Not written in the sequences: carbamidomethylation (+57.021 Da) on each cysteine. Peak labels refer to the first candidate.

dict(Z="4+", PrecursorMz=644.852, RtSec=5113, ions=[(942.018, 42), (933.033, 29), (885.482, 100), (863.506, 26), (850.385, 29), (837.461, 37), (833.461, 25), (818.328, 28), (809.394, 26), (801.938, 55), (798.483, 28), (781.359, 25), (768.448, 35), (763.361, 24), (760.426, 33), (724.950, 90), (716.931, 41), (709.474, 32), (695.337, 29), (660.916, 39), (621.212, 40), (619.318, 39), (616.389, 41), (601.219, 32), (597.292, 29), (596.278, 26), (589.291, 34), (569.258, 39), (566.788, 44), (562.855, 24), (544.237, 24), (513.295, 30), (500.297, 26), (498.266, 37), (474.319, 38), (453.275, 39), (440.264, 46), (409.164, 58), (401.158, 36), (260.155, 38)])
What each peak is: 660.92 is y12^2; 724.95 is y13^2 +Q; 798.48 is y14^2 +F; 596.28 is b5; 809.39 is b7 +VN
Matches:
1) DHVFPVNDGFQALQGIIHSILKK, probability 0.60
2) another sequence or form, probability 0.40
Measured neutral mass: 2575.379 Da

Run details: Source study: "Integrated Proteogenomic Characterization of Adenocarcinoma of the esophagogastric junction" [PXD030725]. The biological source of the sample is Homo sapiens. Sample conditions: material: esophagogastric junction tissue. For digestion, trypsin was used. Mass spectrometer used: autoflex.